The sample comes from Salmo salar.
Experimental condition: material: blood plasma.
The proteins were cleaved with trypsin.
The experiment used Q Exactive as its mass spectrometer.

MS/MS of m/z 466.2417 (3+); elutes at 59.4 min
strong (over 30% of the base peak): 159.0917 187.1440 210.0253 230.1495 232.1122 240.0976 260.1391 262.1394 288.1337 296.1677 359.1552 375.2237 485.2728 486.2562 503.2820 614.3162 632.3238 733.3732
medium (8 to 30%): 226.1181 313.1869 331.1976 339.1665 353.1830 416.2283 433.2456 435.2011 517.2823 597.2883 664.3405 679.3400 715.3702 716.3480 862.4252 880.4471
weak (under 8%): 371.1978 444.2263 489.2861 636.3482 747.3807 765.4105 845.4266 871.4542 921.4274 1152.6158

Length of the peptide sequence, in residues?
Residue count: 11.

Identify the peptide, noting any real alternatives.
TKTWFTEQLDK - secure

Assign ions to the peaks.
159.0917 is imm(W), 230.1495 is b2, 260.1391 is internal TW-CO, 262.1394 is y2, 288.1337 is internal TW, 313.1869 is b3-H2O, 331.1976 is b3, 359.1552 is internal TEQ, 375.2237 is y3, 416.2283 is internal KTW, 435.2011 is internal TWF, 485.2728 is y4-H2O, 486.2562 is y4-NH3, 503.2820 is y4, 614.3162 is y5-H2O, 632.3238 is y5, 636.3482 is a5, 664.3405 is b5, 716.3480 is y6-NH3, 733.3732 is y6, 747.3807 is b6-H2O, 862.4252 is y7-H2O, 880.4471 is y7